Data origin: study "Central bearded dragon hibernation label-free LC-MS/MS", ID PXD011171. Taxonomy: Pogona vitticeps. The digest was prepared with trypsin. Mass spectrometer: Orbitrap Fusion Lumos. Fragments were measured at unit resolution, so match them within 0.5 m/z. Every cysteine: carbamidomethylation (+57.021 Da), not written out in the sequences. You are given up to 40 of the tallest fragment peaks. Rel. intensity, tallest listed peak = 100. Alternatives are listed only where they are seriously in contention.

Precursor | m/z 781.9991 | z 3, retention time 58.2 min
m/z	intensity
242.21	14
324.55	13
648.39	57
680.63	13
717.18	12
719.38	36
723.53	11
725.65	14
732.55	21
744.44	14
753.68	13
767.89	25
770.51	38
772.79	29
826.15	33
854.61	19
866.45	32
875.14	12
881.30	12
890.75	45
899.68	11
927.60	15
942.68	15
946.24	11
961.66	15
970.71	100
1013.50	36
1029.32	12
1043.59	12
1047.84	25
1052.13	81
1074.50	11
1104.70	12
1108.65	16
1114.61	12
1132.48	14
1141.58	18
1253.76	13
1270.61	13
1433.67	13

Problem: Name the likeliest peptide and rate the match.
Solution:
1) GALYCEGCYEKFFAPECSR (0.99)

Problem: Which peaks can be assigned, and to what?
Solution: 242.21 = b(3), 648.39 = y(5), 719.38 = y(6), 826.15 = y(13)++, 866.45 = y(7), 890.75 = y(14)++, 961.66 = y(15)-H2O++ or b(16)++, 970.71 = y(15)++, 1013.50 = y(8), 1052.13 = y(16)++, 1074.50 = b(9), 1108.65 = y(17)++, 1141.58 = y(9), 1270.61 = y(10), 1433.67 = y(11)

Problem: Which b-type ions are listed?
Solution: b3 and b9.

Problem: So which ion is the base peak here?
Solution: At m/z 970.71 the ion is y(15)++, which denotes the last 15 residues (CEGCYEKFFAPECSR), charge 2+.